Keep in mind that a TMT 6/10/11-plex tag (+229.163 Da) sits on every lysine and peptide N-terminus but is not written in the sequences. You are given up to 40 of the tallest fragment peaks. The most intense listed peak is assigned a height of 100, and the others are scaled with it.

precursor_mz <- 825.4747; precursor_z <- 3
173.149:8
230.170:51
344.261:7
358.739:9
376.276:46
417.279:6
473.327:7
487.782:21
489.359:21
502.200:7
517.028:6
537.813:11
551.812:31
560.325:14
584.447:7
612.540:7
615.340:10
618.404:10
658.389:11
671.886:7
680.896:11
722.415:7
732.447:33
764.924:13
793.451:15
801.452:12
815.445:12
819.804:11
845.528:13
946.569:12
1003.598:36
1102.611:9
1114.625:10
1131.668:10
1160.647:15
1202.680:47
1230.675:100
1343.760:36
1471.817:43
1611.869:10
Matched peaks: 376.28 [y1]; 489.36 [y2]; 618.40 [y3]; 732.45 [y4]; 946.57 [y6]; 1003.60 [y7]; 1131.67 [y8]; 358.74 [b2^2+]; 487.78 [b4^2+]; 1102.61 [b5]; 551.81 [b5^2+]; 1230.68 [b6]; 1343.76 [b7]; 1471.82 [b8]; 764.92 [b9^2+]; 815.45 [b10^2+]; 1114.63 [y8-17]; 1611.87 [b10-18]; 1202.68 [a6]; 819.80 [p-17^3+]; 230.17 [intact tag]
Proposed sequence: EKEEQQLQGTINELK
Assignment confidence: 0.99
Precursor error: +1.1 ppm
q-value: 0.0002

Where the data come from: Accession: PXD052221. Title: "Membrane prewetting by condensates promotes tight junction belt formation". Sample source (organism): Canis lupus familiaris. Peptides were produced with trypsin as the protease. MS instrument: Orbitrap Fusion Lumos.